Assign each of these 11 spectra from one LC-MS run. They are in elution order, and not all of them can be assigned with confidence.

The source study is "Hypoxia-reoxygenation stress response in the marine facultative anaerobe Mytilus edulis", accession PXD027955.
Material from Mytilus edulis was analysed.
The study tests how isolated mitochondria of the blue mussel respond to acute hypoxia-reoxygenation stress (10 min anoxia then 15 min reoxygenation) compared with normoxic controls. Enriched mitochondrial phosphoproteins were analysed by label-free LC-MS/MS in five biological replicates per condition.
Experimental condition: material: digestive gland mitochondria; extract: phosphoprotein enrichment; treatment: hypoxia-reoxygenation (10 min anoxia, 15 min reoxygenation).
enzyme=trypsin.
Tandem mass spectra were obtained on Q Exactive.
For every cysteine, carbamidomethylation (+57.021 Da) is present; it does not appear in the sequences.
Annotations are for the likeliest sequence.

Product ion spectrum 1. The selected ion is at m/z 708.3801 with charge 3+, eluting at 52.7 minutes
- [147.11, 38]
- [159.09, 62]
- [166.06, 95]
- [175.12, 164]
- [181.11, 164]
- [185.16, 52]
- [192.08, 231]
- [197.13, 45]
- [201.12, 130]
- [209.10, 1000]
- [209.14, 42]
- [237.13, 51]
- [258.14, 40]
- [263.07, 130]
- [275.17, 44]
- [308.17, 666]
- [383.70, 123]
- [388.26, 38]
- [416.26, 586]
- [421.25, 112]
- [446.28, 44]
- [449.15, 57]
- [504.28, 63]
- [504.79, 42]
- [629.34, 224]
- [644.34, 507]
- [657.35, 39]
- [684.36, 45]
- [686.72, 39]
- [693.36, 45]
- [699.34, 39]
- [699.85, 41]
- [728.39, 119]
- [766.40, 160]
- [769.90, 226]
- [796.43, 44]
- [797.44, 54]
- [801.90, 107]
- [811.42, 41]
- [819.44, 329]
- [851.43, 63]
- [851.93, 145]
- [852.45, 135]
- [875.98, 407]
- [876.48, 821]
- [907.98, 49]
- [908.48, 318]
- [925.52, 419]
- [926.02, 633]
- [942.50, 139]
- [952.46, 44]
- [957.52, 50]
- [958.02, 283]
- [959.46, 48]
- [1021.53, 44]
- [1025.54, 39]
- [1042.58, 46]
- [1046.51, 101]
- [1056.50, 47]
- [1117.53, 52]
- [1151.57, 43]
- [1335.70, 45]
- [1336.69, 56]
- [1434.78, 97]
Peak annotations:
175.12: y1
181.11: a2
209.10: b2
308.17: b3
416.26: y4
421.25: b4
657.35: y12 2+
684.36: y13-NH3 2+
728.39: y14 2+
769.90: y15-CH4SO 2+
796.43: b15 2+
801.90: y15 2+
819.44: y16-CH4SO 2+
851.43: y16 2+
851.93: y16 2+ 13C
875.98: y17-CH4SO 2+
876.48: y17-CH4SO 2+ 13C
907.98: y17 2+
908.48: y17 2+ 13C
925.52: y18-CH4SO 2+
926.02: y18-CH4SO 2+ 13C
942.50: y9
957.52: y18 2+
958.02: y18 2+ 13C
Peptide call: AHVIVM(+15.99)AATNRPNSIDGALR at M+1
How sure: 99%
Modified residues: oxidation on M6 | Protein match: VCP (MEDL_2453, A0A8S3PVZ6) | Position in protein: 230-249

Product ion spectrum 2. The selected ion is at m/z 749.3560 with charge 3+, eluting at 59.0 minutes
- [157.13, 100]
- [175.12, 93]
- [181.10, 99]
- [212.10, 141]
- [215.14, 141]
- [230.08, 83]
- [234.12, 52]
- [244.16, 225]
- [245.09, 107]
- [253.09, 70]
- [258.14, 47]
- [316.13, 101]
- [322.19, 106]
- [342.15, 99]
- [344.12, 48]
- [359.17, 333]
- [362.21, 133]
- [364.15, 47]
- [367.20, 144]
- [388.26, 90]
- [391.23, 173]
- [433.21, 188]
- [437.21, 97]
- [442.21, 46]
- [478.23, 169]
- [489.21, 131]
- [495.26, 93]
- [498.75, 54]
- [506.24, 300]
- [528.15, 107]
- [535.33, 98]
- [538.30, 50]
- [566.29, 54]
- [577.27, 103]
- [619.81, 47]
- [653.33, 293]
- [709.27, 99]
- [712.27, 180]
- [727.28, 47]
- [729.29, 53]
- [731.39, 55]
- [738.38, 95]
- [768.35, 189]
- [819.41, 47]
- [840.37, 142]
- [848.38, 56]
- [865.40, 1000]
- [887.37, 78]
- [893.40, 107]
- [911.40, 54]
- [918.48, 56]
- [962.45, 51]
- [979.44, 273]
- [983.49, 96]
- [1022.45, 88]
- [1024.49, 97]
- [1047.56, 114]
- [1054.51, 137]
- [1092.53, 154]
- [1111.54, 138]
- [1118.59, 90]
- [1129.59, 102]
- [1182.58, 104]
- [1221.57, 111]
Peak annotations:
157.13: a2
212.10: internal-NP
253.09: internal-HD
322.19: b3
367.20: y3
433.21: y8 2+
437.21: b4
478.23: y4-NH3
495.26: y4
528.15: internal-HDCD
566.29: y5
577.27: b10 2+
653.33: y6
712.27: b6
768.35: y7
840.37: b7
848.38: y8-NH3
865.40: y8
893.40: b8-H2O
911.40: b8
962.45: y17 2+
979.44: y9
1022.45: y18-NH3 2+
1024.49: b9
1092.53: y10
1221.57: y11
Peptide call: AIHDCDKAIELNPDSAQGYK at M+1
How sure: 99%
Modified residues: only the fixed ones

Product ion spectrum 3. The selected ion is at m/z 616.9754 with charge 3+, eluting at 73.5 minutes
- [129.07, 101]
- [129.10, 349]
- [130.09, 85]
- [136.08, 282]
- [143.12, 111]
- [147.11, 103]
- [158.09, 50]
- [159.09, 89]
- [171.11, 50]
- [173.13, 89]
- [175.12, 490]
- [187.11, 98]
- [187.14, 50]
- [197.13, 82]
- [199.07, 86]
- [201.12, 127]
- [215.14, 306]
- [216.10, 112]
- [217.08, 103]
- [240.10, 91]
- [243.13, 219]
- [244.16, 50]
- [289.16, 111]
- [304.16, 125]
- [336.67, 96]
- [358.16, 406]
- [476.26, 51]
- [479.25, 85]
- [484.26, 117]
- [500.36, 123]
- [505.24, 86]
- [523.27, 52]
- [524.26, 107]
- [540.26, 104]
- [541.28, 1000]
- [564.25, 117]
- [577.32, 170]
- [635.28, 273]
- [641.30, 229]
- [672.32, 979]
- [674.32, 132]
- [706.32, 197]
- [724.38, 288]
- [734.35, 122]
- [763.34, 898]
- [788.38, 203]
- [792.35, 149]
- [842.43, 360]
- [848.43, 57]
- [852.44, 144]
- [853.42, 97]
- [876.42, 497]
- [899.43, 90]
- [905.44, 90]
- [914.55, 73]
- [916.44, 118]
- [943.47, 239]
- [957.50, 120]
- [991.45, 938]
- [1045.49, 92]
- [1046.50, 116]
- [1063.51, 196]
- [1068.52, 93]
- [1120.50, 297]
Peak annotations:
158.09: y1-NH3
175.12: y1
199.07: b2-NH3
216.10: b2
336.67: y6 2+
484.26: y4
523.27: y5-H2O
524.26: y5-NH3
541.28: y5
672.32: y6
674.32: b13-NH3 2+
792.35: b7
842.43: y8
905.44: b8
943.47: y9
1045.49: b10-H2O
1046.50: b10-H2O 13C
1063.51: b10
Peptide call: TNDGKFEITGIMGTAHR at M+1
How sure: 99%
Modified residues: none | Protein match: Uncharacterized protein (MEDL_26751, A0A8S3S0T1) | Position in protein: 170-186

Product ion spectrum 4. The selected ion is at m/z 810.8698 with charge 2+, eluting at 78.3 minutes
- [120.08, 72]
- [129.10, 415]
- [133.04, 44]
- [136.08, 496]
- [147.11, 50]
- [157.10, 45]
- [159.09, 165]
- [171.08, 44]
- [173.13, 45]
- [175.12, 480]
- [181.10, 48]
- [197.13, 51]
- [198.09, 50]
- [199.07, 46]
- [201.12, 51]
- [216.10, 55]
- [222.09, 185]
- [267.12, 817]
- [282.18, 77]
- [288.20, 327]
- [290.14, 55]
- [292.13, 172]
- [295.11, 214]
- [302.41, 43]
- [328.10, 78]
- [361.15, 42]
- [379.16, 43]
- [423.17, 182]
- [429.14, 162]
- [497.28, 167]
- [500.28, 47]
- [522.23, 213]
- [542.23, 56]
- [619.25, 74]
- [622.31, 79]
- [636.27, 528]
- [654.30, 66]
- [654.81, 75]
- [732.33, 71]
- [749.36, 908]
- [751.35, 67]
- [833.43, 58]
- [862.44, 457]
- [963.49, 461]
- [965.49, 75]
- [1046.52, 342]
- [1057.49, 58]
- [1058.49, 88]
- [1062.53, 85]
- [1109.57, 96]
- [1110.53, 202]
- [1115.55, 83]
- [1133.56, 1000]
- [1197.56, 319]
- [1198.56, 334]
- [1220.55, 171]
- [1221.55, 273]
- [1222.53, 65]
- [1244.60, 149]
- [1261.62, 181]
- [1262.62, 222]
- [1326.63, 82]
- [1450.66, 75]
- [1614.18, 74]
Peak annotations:
136.08: immonium Y
175.12: y1
198.09: internal-QS-H2O
216.10: internal-QS
267.12: a2
290.14: y2
292.13: internal-YQ
295.11: b2
361.15: internal-YQS-H2O
379.16: internal-YQS
423.17: b3
522.23: y4
619.25: y5-NH3
636.27: y5
654.30: y11-H2O 2+
732.33: y6-NH3
749.36: y6
862.44: y7
963.49: y8
1046.52: y9-CH4SO
1110.53: y9
1133.56: y10-CH4SO
1197.56: y10
1261.62: y11-CH4SO
1262.62: y11-CH4SO 13C
Peptide call: MYQSM(+15.99)TLLNTMDR at M+1
How sure: 99%
Modified residues: oxidation on M5

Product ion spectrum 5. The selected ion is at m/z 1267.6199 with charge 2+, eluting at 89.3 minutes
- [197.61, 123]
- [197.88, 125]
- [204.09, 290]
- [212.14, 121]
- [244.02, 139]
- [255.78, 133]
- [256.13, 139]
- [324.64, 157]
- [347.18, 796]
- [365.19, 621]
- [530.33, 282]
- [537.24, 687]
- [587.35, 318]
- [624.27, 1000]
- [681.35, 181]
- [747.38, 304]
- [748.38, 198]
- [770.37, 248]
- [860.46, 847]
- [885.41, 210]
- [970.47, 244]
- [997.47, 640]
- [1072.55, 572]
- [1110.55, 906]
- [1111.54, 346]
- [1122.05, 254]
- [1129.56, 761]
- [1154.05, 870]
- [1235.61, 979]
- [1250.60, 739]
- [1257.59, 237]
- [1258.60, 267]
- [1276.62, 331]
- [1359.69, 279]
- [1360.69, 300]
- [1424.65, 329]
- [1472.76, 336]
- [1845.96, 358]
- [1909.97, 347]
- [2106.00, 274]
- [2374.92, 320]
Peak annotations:
256.13: internal-PGT
347.18: b3-H2O
365.19: b3
530.33: y5
537.24: b5
587.35: y6
624.27: b6
747.38: y7
860.46: y8
885.41: b16-NH3 2+
997.47: b9
1072.55: y10
1110.55: b10
1111.54: y11-H2O
1129.56: y11
1257.59: b11
1258.60: precursor-NH3 2+
1276.62: y12
1472.76: y14-CH4SO
1845.96: y17-CH4SO
1909.97: y17
Peptide call: NLHGDSPYLIM(+15.99)FGPDICGPGTKK at M+1
How sure: 99%
Modified residues: oxidation on M11

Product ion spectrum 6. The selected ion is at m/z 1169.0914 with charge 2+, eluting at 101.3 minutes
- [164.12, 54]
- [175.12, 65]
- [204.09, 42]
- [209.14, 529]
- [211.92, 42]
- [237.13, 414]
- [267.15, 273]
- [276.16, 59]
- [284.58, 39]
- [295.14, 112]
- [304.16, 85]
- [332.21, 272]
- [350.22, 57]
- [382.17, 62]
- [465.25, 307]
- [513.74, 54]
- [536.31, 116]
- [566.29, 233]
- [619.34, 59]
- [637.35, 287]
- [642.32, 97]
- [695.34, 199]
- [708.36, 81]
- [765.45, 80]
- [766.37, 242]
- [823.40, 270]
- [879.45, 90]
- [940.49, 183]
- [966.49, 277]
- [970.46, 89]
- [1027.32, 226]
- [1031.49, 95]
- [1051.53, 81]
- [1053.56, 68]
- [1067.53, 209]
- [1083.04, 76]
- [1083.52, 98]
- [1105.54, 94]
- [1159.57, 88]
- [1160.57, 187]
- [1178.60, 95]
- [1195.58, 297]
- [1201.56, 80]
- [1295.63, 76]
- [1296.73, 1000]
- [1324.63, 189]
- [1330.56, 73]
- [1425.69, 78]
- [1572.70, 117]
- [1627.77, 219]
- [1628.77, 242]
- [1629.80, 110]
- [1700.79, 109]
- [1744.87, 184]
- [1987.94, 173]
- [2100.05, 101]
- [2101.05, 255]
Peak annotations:
209.14: a2
237.13: b2
276.16: y2
332.21: b3-H2O
350.22: b3
465.25: b4
536.31: y4
619.34: y5-H2O
637.35: y5
765.45: y6
823.40: b7
970.46: b8
1159.57: precursor-H2O 2+
2100.05: y17
2101.05: y17 13C
Peptide call: HVLDKDDFTEEELKTFIEK at M+1
How sure: 99%
Modified residues: none | Protein match: Protein disulfide-isomerase (MEDL_18638, A0A8S3RB33) | Position in protein: 346-364

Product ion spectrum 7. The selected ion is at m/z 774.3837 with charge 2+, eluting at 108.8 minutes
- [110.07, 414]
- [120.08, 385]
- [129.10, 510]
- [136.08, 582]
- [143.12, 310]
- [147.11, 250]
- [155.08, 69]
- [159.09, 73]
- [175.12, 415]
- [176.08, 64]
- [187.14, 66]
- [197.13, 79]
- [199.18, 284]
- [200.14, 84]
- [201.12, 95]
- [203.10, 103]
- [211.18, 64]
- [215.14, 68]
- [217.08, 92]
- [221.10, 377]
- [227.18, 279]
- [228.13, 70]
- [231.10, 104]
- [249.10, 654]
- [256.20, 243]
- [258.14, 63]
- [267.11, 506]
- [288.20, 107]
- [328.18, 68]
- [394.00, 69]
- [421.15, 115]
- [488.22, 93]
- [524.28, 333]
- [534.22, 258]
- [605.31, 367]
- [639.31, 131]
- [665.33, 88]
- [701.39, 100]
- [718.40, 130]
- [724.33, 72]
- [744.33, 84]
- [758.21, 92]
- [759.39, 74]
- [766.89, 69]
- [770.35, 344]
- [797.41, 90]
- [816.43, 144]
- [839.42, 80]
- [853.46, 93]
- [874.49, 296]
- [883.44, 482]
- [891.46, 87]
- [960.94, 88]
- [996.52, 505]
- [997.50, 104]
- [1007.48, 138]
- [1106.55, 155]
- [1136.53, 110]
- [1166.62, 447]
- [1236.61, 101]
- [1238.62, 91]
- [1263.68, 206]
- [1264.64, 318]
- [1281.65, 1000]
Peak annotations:
110.07: immonium H
120.08: immonium F
175.12: y1
199.18: internal-LL-CO
203.10: internal-TT
217.08: internal-DT
227.18: internal-LL
249.10: b2-H2O
267.11: b2
421.15: b4-H2O
524.28: y4
534.22: b5-H2O
639.31: y5
665.33: b6
770.35: y6
883.44: y7
996.52: y8
1166.62: y10
1281.65: y11
Peptide call: EHN(+0.98)GLLLMDTTFR
How sure: 90%
Modified residues: deamidation on N3 | Precursor mass error: +5.1 ppm | Protein match: pyruvate carboxylase (MEDL_25754, A0A8S3RTJ0) | Position in protein: 604-616

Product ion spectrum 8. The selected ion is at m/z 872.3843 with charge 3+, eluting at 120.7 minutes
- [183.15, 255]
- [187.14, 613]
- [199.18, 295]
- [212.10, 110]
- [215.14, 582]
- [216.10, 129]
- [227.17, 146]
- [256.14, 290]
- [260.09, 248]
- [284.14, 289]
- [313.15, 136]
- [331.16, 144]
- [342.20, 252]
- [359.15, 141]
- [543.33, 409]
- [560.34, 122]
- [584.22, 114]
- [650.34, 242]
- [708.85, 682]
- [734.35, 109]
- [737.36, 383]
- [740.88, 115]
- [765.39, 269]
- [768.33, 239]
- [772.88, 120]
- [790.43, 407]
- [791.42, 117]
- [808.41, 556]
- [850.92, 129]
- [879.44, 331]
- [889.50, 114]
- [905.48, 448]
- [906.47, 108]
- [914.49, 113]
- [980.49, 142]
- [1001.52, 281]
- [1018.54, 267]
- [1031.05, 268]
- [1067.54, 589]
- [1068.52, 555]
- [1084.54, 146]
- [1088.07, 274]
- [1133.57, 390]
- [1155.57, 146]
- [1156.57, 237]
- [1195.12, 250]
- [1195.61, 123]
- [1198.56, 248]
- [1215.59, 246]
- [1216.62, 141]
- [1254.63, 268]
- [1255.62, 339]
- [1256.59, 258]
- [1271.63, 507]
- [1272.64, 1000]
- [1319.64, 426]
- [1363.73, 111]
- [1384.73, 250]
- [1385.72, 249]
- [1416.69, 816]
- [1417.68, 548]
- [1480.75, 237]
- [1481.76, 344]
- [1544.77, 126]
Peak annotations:
584.22: b4
650.34: y6
737.36: y7
768.33: b6
808.41: y8
879.44: y9
980.49: y10
1067.54: y11
1198.56: y12
Peptide call: LCYM(+15.99)ALDFEQEMSTAASSSSLEK at M+1
How sure: 90%
Modified residues: oxidation on M4

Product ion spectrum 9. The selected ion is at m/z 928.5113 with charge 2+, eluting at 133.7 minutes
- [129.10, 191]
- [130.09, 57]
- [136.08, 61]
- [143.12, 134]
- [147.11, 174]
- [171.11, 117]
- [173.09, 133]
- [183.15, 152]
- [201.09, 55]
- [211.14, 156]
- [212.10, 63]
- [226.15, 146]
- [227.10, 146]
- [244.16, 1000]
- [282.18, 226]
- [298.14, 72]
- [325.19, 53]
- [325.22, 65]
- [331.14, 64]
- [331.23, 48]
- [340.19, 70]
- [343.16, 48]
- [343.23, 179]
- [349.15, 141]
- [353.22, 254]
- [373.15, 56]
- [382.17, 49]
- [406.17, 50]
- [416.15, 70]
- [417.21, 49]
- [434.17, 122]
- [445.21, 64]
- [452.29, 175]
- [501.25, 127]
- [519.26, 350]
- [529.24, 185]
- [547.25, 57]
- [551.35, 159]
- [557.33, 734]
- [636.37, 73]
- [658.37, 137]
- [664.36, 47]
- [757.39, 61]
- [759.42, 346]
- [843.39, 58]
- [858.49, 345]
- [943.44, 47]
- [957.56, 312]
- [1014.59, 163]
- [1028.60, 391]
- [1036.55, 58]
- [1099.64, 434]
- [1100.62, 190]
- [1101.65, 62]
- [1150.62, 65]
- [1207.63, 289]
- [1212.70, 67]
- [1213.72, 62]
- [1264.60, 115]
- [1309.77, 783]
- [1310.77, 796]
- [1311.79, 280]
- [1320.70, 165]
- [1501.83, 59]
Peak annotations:
129.10: y1-H2O
130.09: y1-NH3
143.12: a2
147.11: y1
171.11: b2
282.18: internal-PLA
331.23: y3
340.19: internal-PEI
343.16: b4
353.22: internal-PLAA
382.17: b5-H2O
452.29: internal-PLAAV
519.26: a6
529.24: b6-H2O
547.25: b6
551.35: internal-PLAAVV
557.33: y5
658.37: y6
757.39: b8
759.42: y7
858.49: y8
957.56: y9
1028.60: y10
1099.64: y11
1212.70: y12
1309.77: y13
1310.77: y13 13C
Peptide call: GIGN(+0.98)GFPLAAVVTTPEIAK
How sure: 98%
Modified residues: deamidation on N4 | Precursor mass error: -0.6 ppm | Protein match: Alanine--glyoxylate aminotransferase 2, mitochondrial (MEDL_64462, A0A8S3VH07) | Position in protein: 337-355

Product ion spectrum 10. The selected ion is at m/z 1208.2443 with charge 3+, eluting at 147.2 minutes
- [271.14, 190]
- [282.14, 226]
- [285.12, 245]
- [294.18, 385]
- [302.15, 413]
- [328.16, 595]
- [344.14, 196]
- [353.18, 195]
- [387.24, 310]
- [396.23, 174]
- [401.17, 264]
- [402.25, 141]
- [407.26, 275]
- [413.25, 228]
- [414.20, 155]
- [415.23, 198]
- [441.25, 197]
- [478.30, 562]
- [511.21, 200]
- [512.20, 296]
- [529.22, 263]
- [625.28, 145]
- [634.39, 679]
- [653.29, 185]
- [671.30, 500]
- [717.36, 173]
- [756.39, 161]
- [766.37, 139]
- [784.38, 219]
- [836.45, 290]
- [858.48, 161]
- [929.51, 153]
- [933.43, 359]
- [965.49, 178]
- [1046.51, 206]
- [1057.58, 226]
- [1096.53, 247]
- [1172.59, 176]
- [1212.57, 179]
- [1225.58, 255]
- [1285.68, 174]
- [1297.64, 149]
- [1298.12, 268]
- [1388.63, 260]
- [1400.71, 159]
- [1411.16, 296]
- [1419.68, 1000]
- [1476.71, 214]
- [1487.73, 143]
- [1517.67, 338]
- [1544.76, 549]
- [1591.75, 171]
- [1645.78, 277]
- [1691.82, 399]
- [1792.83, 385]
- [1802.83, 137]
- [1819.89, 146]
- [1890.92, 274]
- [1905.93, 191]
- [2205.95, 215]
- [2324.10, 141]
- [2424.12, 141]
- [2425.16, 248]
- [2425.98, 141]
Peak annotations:
271.14: b3
294.18: y2
302.15: internal-PFG
328.16: b4
344.14: internal-IDD
401.17: internal-GIDD
407.26: y3
413.25: a5
414.20: internal-QGID
415.23: internal-IPFG
441.25: b5
478.30: y4
634.39: y6
653.29: b7-H2O
671.30: b7
756.39: a8
766.37: b8-H2O
784.38: b8
836.45: y8
965.49: y9
1096.53: y10
1212.57: y21 2+
1225.58: y11
1388.63: y12
1411.16: y25-NH3 2+
1419.68: y25 2+
1517.67: y13
1645.78: y14
1792.83: y15
1905.93: y16
2424.12: y21
Peptide call: AAQGIDDIPFGITSNTDIFKEYEMESDGVALFK at M+1
How sure: 75%

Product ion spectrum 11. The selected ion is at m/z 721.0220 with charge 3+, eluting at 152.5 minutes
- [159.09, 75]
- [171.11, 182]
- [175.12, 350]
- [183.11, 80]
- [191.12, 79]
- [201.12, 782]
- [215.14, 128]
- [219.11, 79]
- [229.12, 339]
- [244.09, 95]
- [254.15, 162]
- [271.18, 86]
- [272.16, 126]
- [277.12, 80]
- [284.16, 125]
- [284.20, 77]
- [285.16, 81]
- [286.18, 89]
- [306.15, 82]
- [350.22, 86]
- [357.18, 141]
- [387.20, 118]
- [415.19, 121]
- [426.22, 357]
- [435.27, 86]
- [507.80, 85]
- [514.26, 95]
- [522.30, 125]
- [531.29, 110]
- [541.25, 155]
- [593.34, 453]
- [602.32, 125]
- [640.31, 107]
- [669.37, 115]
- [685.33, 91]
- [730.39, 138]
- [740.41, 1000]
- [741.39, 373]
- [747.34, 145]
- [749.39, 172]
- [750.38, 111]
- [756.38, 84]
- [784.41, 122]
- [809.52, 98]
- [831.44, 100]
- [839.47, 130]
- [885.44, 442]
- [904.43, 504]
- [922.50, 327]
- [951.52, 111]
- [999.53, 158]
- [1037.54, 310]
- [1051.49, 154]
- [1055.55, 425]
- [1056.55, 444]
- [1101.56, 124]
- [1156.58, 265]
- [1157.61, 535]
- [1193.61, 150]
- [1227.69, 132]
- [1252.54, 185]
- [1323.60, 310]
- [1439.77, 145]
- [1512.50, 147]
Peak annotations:
175.12: y1
201.12: a2
229.12: b2
271.18: y2-NH3
285.16: internal-QGV
306.15: internal-FAS
357.18: b3
435.27: y3
522.30: y4
593.34: y5
740.41: y6
839.47: y7
1037.54: y9-CH4SO
1101.56: y9
Peptide call: DLQFGVDQGVDM(+15.99)VFASFIR at M+1
How sure: 99%
Modified residues: oxidation on M12 | Protein match: Pyruvate kinase (MEDL_53070, A0A8S3U4G4) | Position in protein: 350-368